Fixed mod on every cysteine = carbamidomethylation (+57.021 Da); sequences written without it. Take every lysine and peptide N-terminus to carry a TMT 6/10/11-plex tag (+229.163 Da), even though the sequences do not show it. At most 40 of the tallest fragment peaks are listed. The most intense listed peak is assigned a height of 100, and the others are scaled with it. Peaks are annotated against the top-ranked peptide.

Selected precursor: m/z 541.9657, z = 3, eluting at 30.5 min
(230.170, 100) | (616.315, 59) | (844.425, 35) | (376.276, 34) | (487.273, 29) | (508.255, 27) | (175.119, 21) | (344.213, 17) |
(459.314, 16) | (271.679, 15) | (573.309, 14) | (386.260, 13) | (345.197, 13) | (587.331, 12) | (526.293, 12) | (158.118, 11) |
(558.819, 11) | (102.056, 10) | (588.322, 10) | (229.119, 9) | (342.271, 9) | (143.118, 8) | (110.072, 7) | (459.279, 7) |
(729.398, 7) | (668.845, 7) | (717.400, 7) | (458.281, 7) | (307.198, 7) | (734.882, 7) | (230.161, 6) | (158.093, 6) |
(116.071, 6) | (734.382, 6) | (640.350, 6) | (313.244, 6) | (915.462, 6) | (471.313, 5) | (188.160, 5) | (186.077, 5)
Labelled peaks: y(1) +R 175.12, y(4) +GM(+31.99)I 508.26, y(7)++ +KAD 526.29, y(9)++ +LD 640.35, b(1) +D 345.20, b(2) +L 458.28, b(3) +D 573.31, b(6)++ +KAD 558.82, b(7)++ +G 587.33, b(8)++ +M(+31.99) 668.85, y(1)-NH3 158.09, cleaved tag 230.17
Putative peptide: DLDKADGM(+31.99)IR
Estimated confidence: 90%
Modified residues: dioxidation on M8
Elemental formula: C62[13C]8H120N16[15N]2O23S
Calculated monoisotopic mass: 1622.8704 Da
Mass error: +3.0 ppm
Matched intensity: 39%
Cleavages seen: 7 of 9
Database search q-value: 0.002
Protein: Plectin (Plec, Q9QXS1)
Residues: 589-598
Species: Mus musculus
Neutral mass: 1622.875 Da

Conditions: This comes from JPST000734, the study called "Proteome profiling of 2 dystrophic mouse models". Source species: Mus musculus. Experimental condition: strain: C57BL/6 background; material: tibialis anterior muscle; health: mixed: healthy and Duchenne muscular dystrophy models; time: 16 weeks of age; multiplexed genotypes: wild type, mdx, mdx52 (3 mice each); fraction: IEF fraction 38. The peptides come from proteins digested with trypsin. Instrument: Q Exactive; fragmentation: HCD.